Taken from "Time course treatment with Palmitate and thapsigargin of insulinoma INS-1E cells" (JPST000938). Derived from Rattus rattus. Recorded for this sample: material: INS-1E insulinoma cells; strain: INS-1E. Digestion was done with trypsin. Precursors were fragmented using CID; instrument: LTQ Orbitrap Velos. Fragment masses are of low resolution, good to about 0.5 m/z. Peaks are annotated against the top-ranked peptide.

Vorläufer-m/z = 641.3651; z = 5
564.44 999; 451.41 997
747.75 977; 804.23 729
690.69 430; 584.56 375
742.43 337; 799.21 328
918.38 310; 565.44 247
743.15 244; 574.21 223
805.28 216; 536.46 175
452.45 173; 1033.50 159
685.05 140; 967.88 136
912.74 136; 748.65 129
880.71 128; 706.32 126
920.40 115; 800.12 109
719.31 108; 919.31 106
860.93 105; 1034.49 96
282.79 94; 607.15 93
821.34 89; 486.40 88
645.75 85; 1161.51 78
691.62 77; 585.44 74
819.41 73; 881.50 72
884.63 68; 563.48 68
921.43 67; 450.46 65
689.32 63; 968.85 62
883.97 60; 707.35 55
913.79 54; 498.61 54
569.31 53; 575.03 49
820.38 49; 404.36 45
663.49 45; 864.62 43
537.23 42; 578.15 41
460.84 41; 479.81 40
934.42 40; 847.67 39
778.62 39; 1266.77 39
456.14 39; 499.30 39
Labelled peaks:
| m/z | ion |
|---|---|
| 451.41 | y1+ +K[+304.2054] |
| 564.44 | y2+ +I |
| 282.79 | y2++ |
| 663.49 | y3+ +V |
| 778.62 | y4+ +D |
| 685.05 | y9++ |
| 742.43 | y10++ +D |
| 799.21 | y11++ +L |
| 883.97 | y13++ +GL |
| 912.74 | y14++ +G |
| 404.36 | b1+ +[+304.2054]-V |
| 486.40 | b6++ |
| 584.56 | b8++ +PV |
| 1266.77 | b9+ +V |
| 690.69 | b10++ +I |
| 719.31 | b11++ +G |
| 747.75 | b12++ +G |
| 804.23 | b13++ +L |
| 860.93 | b14++ +L |
| 918.38 | b15++ +D |
| 967.88 | b16++ +V |
| 452.45 | y1+ iso1 |
| 565.44 | y2+ iso1 |
Suggested sequence: [+304.2054]-VNPSRLPVVIGGLLDVDC[+57.0215]SEDVIK[+304.2054] (confidence 99%)
Elemental formula: C127[13C]14H240N36[15N]2O43S | Calculated monoisotopic mass: 3201.7893 Da | Mass error: -0.0 ppm | Protein match: Clathrin heavy chain 1 (Cltc, P11442) | Position in protein: 807-830 | Measured neutral mass: 3201.789 Da